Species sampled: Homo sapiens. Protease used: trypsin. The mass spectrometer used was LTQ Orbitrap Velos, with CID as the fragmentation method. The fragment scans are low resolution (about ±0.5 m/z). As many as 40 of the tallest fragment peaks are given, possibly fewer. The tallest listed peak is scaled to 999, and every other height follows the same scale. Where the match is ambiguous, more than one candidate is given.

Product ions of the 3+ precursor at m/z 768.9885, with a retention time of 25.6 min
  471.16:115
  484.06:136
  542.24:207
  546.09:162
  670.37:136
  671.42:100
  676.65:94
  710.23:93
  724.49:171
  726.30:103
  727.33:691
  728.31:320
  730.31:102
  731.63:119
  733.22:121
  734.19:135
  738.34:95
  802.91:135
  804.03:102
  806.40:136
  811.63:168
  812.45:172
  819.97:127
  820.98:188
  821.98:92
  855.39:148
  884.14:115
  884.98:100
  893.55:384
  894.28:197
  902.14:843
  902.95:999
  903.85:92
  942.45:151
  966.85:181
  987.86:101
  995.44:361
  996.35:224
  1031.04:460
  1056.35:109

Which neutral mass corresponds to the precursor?
It comes to 2303.944 Da, via (m/z − 1.00728) × 3.

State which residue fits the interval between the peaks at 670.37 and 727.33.
A gap of 56.96 fits glycine (G), residue mass 57.02.

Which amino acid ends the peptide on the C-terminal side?
K (lysine).

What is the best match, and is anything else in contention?
- EDAGEYEC[+57.0215]HASNSQGQASASAK[+8.0142], very high

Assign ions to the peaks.
y5+ = 471.16 | y6+ = 542.24 | y7+ = 670.37 | y8+ = 727.33 | y8+ 13C = 728.31 | y16++ = 820.98 | y9+ = 855.39 | y17++ = 902.14 | y10+ = 942.45 | y18++ = 966.85 | b19-H2O++ = 987.86 | y19++ = 995.44 | y20++ = 1031.04